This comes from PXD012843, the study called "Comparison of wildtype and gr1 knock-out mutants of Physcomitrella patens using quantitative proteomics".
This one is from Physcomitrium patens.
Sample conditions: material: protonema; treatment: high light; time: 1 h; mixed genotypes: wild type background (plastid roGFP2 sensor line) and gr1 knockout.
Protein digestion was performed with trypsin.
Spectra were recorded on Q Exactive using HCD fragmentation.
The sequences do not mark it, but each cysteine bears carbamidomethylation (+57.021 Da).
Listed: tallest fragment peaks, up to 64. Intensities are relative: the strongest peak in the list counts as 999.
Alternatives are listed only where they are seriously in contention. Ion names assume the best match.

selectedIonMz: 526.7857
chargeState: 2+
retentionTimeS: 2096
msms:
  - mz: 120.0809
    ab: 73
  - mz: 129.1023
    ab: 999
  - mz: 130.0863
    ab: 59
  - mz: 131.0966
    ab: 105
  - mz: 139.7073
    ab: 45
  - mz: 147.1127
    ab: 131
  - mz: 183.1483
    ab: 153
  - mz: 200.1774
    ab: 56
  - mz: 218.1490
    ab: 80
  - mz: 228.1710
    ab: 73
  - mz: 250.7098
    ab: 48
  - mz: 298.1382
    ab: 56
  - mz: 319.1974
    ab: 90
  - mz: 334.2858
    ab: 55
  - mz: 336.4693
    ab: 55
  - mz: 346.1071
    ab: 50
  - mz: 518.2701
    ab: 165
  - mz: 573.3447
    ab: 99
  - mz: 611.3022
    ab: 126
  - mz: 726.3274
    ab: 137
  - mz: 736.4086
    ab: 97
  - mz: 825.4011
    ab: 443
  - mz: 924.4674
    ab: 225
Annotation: y1 +K = 147.1127; y2 +A = 218.1490; y3 +T = 319.1974; y5 +YE = 611.3022; y6 +D = 726.3274; y7 +V = 825.4011; y8 +V = 924.4674; b2 +KV = 228.1710; y1-H2O = 129.1023; y1-NH3 = 130.0863; a2 = 200.1774; precursor-NH3++ = 518.2701
Leading candidate: KVVDYETAK (confident, 99%)
PTMs: none
Formula: C47H77N11O16
Calculated monoisotopic mass: 1051.5550 Da
Precursor error: +1.8 ppm
Share of listed intensity explained: 76%
Backbone bonds with an ion: 7 of 8
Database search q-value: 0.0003
Observed mass: 1051.557 Da
Residues whose order the peaks leave open: Y5-E6